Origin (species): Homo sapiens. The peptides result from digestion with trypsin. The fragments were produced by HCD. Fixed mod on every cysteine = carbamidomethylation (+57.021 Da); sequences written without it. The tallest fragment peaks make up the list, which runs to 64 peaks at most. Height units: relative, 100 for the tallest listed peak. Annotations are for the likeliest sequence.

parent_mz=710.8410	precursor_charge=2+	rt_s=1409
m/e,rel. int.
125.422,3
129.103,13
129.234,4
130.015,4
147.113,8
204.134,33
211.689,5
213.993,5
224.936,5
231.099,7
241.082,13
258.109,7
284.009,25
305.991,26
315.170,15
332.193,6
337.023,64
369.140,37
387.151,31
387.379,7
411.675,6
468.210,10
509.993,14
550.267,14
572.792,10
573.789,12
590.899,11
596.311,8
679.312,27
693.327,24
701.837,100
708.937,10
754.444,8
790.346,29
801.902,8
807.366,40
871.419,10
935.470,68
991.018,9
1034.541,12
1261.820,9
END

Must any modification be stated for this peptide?
No modification to report.

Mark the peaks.
147.113,y1
204.134,y2
332.193,y3
550.267,y5
679.312,y6
807.366,y7
935.470,y8
1034.541,y9
387.151,b3
871.419,b7
129.103,y1-H2O
315.170,y3-NH3
790.346,y7-NH3
572.792,y10-H2O++
241.082,b2-H2O
369.140,b3-H2O
468.210,b4-H2O
596.311,b5-H2O
231.099,a2
701.837,prec-H2O++
258.109,int. EQ

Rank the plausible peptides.
EEQVKQESMQGK
Certainty: confident